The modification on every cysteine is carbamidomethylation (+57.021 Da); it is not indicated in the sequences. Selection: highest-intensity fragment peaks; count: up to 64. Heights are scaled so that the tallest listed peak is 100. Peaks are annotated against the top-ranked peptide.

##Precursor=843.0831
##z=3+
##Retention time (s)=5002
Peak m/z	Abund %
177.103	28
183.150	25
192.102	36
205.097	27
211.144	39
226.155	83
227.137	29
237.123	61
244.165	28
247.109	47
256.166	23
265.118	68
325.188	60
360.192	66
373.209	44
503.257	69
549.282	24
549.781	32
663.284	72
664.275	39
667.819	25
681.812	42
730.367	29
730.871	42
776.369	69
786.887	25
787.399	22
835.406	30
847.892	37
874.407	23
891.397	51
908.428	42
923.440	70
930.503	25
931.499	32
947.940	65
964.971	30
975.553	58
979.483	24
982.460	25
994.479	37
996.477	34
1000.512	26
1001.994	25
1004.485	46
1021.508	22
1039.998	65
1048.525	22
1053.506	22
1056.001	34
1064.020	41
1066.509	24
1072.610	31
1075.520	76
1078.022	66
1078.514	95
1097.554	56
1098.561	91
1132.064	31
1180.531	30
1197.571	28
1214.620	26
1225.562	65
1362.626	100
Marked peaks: y20^2+ at 1075.520, b2 at 265.118, b3-H2O at 360.192, y19^2+ at 1039.998, y17^2+ at 947.940, a2 at 237.123, y16^2+ at 891.397, b2-H2O at 247.109, y18^2+ at 1004.485, TTAV internal at 373.209, y15^2+ at 847.892, y9 at 996.477, y21^2+ at 1132.064, y20-H2O^2+ at 1066.509, IAA internal at 256.166
Putative peptide: YTIAALLSPYSYSTTAVVTNPKE + a potassium ion in place of a proton (+37.956 Da) (site open) (40%)

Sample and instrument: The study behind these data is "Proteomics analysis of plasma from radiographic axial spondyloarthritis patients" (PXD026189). The sample was taken from Homo sapiens. Protease used: trypsin. Mass spectrometer: Q Exactive HF.